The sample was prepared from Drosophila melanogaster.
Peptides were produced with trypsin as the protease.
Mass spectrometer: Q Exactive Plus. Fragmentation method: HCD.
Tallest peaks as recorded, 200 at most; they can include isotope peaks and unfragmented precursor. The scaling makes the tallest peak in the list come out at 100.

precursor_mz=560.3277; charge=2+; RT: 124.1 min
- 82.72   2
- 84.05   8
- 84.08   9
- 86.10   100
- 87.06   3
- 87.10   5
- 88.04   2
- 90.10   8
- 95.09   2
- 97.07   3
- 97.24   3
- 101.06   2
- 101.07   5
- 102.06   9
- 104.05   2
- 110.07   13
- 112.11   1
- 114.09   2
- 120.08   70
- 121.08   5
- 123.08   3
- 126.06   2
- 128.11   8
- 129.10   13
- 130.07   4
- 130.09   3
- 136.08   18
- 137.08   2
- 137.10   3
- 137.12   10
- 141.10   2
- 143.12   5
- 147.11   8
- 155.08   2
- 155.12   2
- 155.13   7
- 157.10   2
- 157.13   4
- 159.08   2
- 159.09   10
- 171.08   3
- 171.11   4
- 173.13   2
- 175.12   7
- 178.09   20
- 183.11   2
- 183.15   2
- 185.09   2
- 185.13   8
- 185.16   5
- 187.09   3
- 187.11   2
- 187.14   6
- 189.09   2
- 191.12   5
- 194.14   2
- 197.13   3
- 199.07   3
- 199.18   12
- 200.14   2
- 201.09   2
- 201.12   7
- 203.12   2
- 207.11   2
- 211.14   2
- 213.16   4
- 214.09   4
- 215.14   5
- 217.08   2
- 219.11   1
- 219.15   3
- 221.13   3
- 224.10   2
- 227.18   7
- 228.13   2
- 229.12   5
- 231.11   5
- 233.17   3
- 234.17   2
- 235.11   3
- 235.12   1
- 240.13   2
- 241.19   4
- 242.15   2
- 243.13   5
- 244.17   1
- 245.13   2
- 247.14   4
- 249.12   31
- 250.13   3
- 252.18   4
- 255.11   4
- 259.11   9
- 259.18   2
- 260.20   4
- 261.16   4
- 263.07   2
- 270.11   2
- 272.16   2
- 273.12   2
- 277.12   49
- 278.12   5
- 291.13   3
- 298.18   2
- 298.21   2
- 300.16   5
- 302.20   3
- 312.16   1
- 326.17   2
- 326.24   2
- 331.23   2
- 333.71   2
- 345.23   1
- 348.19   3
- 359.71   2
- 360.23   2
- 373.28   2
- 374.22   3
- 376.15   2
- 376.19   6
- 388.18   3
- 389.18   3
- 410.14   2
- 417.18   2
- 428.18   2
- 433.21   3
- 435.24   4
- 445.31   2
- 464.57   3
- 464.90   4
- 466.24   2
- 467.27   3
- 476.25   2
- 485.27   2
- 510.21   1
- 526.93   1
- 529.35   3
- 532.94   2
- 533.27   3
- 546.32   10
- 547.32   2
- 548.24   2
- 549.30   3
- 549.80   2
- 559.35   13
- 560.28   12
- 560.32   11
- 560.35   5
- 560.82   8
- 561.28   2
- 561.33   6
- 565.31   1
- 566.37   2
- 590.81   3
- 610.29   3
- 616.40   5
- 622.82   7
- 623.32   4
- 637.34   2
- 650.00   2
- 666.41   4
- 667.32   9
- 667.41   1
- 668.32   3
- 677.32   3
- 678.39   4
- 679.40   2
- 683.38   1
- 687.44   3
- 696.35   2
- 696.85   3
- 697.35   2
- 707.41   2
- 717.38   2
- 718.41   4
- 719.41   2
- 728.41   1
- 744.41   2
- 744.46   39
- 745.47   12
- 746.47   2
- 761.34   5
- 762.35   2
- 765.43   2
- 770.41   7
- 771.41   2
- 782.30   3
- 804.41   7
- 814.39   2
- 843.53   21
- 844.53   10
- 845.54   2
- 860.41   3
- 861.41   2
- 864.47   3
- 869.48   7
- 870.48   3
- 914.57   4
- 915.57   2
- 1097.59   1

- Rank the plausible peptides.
  [Acetyl]-YAVGAAATILK
Probability: 85%
Close rivals: another sequence or form (15%)

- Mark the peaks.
  147.11: y(1), 260.20: y(2), 373.28: y(3), 616.40: y(6), 687.44: y(7), 744.46: y(8), 843.53: y(9), 914.57: y(10), 277.12: b(2), 376.19: b(3), 433.21: b(4), 129.10: y(1)-H2O, 130.09: y(1)-NH3, 259.11: b(2)-H2O, 178.09: a(1), 249.12: a(2), 348.19: a(3), 143.12: int(AV-CO), 157.10: int(VG), 171.11: int(AV), 187.14: int(TI-CO), 197.13: int(TI-H2O), 199.18: int(IL-CO), 215.14: int(TI), 227.18: int(IL), 228.13: int(AVG), 84.08: immonium K-NH3, 86.10: immonium L/I, 136.08: immonium Y, 87.10: immonium L/I iso1, 137.08: immonium Y iso1, 250.13: a(2) iso1, 278.12: b(2) iso1, 745.47: y(8) iso1, 746.47: y(8) iso2, 844.53: y(9) iso1, 845.54: y(9) iso2, 915.57: y(10) iso1

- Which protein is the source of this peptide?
  T-complex protein 1 subunit theta (CCT8, Q7K3J0), residues 511 to 521.